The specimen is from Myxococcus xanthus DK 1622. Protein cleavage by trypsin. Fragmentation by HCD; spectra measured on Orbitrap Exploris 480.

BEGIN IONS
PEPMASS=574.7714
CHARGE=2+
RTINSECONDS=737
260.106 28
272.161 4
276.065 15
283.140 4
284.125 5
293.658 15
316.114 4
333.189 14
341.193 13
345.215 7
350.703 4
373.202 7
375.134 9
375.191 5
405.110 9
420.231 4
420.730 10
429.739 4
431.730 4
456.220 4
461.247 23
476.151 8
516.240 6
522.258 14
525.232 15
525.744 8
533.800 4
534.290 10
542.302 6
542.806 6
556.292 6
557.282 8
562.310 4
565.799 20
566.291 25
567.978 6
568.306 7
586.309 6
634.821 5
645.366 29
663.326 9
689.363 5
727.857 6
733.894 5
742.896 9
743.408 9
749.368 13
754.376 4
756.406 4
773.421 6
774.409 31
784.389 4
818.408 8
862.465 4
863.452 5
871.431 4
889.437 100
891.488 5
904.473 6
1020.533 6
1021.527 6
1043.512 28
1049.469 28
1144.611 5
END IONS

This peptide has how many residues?
Number of residues: 10.

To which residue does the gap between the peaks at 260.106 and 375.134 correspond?
Gap 115.028: aspartate (D), residue mass 115.027.

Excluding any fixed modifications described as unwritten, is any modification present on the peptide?
Yes, report carbamidomethylation on C2.

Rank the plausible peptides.
  VC[+57.0215]DEALQSAR - 99%

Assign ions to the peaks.
y3 at 333.189, y4 at 461.247, y6 at 645.366, y7 at 774.409, y8 at 889.437, y9 at 1049.469, y9^2+ at 525.232, b2 at 260.106, b3 at 375.134, y7-18 at 756.406, y8-18 at 871.431, int. C[+57.0215]D at 276.065, int. DEA at 316.114, int. C[+57.0215]DE at 405.110